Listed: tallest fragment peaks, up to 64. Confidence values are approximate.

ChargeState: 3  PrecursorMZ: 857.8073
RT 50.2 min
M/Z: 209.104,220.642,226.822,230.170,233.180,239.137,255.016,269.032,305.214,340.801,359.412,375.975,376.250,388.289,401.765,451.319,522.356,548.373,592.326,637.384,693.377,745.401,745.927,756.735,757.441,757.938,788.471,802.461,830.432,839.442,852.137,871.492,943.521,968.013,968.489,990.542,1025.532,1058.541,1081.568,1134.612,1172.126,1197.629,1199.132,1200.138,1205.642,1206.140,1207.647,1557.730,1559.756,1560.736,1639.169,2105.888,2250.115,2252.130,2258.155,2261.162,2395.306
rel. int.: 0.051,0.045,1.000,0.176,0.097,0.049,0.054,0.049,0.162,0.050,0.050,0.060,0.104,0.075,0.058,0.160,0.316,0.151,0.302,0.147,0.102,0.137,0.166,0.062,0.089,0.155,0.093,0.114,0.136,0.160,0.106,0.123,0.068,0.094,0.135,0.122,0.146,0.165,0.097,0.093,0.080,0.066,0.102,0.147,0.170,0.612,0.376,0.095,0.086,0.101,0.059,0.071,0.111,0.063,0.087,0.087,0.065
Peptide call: (+304.21)-ATDTHLDK(+304.21)IESDDAK(+304.21)
Reliability: firm
PTMs: a TMTpro tag on the N-terminus, a TMTpro tag on K8 and a TMTpro tag on K15
Formula: C92[13C]21H186N22[15N]6O38
Cleavages seen: 12 of 14
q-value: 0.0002
Protein: CDP-diacylglycerol--serine O-phosphatidyltransferase (pssA, Q6MQI3)
Position in protein: 2-16
Organism: Bdellovibrio bacteriovorus
Observed mass: 2570.400 Da
Peak identities: 305.214 (intact tag), 376.250 (b1), 451.319 (y1), 522.356 (y2), 592.326 (b3), 637.384 (y3), 693.377 (b4), 745.927 (b8²⁺), 757.441 (y8²⁺), 757.938 (y8²⁺ iso1), 802.461 (b9²⁺), 830.432 (b5), 839.442 (y5), 852.137 (precursor-NH3³⁺), 871.492 (y10²⁺), 943.521 (b6), 968.013 (b12²⁺), 968.489 (y6), 990.542 (y12²⁺), 1025.532 (b13²⁺), 1058.541 (b7), 1081.568 (y7)

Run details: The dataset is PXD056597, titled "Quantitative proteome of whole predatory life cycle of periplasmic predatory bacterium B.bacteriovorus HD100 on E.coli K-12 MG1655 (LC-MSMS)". The analysed material came from Bdellovibrio bacteriovorus HD100. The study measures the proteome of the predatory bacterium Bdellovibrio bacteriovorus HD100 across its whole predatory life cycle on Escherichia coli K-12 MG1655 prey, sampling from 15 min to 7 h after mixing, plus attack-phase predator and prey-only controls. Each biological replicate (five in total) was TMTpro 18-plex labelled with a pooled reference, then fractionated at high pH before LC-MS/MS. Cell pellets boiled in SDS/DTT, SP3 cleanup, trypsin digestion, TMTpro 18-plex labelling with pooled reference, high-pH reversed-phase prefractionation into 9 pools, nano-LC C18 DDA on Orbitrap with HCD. Sample conditions: strain: HD100 and K-12 MG1655; material: cell pellet; genotype: wild type; medium: Ca/HEPES buffer. Digested with trypsin. The spectra were recorded on Orbitrap Fusion Lumos.